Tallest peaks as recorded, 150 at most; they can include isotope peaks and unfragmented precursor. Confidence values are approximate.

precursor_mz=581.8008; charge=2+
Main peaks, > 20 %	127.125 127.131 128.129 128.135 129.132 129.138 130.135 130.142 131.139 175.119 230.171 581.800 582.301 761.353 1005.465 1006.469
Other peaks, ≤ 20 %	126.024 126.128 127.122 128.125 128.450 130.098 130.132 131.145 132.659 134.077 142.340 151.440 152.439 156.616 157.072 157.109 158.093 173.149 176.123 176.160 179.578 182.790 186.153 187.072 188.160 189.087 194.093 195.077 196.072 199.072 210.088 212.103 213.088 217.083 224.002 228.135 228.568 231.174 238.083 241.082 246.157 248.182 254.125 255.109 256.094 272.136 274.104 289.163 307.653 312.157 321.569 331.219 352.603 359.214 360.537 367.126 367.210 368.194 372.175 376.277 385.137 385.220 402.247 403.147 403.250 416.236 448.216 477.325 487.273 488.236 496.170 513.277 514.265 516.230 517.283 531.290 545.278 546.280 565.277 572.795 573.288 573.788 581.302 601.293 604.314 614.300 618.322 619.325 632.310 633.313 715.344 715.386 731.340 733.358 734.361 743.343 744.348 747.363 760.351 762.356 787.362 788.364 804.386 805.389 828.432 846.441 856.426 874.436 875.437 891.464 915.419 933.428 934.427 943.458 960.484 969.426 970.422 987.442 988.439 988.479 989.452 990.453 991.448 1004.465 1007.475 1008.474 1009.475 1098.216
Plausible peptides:
1) [TMT6plex]-EGESELNR	99%
Mods: a TMT 6/10/11-plex tag on the N-terminus
Calculated monoisotopic mass: 1161.5829 Da
Mass error: +3.6 ppm
Matched intensity: 78%
Protein: Cytoskeleton-associated protein 4 (Ckap4, Q8BMK4)
Organism: Mus musculus
Observed mass: 1161.587 Da
Order not shown by the fragments: none
Annotated peaks:
126.13: reporter ion
127.12: reporter ion
127.13: reporter ion
127.13: reporter ion
128.13: reporter ion
128.13: reporter ion
128.14: reporter ion
129.13: reporter ion
129.14: reporter ion
130.13: reporter ion
130.14: reporter ion
130.14: reporter ion
131.14: reporter ion
131.15: reporter ion
157.11: y1-H2O
158.09: y1-NH3
175.12: y1
176.12: y1+i
187.07: int. GE
189.09: int. ES-CO
199.07: int. ES-H2O
217.08: int. ES
228.14: int. LN
230.17: whole tag
231.17: whole tag+i
256.09: int. GES-H2O
272.14: y2-NH3
274.10: int. GES
289.16: y2
331.22: a1
359.21: b1
385.22: y3-NH3
402.25: y3
403.15: int. GESE
403.25: y3+i
416.24: b2
513.28: y4-H2O
514.27: y4-NH3
517.28: a3
531.29: y4
545.28: b3
546.28: b3+i
572.80: precursor-H2O^2
573.29: precursor-NH3^2
573.79: precursor-NH3^2+i
581.80: precursor^2
582.30: precursor^2+i
601.29: y5-NH3
604.31: a4
614.30: b4-H2O
618.32: y5
619.33: y5+i
632.31: b4
633.31: b4+i
733.36: a5
734.36: a5+i
743.34: b5-H2O
744.35: b5-H2O+i
747.36: y6
761.35: b5
762.36: b5+i
787.36: y7-NH3
788.36: y7-NH3+i
804.39: y7
805.39: y7+i
846.44: a6
856.43: b6-H2O
874.44: b6
875.44: b6+i
960.48: a7
988.48: b7

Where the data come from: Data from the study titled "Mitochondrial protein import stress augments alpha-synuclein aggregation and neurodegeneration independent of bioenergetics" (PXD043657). Biological source: Mus musculus. The sample: material: spinal cord, Triton X-100 insoluble fraction; extract: 0.5% Triton X-100 insoluble fraction. The proteins were cleaved with trypsin. The experiment used Orbitrap Fusion Lumos as its mass spectrometer.